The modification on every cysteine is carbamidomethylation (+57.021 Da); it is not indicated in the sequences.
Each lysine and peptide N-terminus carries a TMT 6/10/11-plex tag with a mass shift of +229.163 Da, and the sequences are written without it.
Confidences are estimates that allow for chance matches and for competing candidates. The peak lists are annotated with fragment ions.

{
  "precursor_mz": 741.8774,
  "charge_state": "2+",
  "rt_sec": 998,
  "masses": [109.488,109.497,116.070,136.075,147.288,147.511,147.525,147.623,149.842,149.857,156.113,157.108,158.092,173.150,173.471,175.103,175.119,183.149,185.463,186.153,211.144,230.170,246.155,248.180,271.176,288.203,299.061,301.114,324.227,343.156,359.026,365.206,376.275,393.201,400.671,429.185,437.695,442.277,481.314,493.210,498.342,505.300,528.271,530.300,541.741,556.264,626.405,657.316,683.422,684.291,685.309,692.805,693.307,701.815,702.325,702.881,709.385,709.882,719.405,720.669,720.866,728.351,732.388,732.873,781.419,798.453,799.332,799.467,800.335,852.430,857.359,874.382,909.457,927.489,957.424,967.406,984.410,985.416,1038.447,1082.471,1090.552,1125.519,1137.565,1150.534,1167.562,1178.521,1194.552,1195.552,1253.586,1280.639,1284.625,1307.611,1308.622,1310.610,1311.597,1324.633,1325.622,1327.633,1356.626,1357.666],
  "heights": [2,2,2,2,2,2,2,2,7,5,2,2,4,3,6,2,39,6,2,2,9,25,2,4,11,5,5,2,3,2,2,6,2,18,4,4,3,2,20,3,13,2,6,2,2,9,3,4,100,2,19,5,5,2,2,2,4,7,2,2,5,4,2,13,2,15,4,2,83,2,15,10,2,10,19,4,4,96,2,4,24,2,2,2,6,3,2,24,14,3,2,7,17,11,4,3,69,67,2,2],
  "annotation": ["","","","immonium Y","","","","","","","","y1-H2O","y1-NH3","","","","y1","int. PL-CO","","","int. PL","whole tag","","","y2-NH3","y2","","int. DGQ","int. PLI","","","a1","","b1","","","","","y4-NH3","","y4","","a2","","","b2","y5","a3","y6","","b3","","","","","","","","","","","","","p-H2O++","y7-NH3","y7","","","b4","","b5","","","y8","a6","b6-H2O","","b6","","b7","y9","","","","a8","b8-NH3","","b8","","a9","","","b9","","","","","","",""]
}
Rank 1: M(diox)YEDGQPLIR
Est. probability: 0.90
Modified residues: dioxidation on M1
Elemental formula: C61[13C]4H104N15[15N]O21S
Precursor mass error: +1.0 ppm
Protein: cGMP-dependent protein kinase (CPKG1, Q695H0)
Protein's organism: Chlamydomonas reinhardtii
Neutral mass: 1481.740 Da

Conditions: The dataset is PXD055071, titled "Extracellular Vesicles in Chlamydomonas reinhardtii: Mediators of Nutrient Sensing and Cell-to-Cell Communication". Source organism: Chlamydomonas reinhardtii. Sample conditions: material: extracellular vesicles from culture medium. Digest: trypsin. Fragmentation: HCD; instrument: Orbitrap Fusion.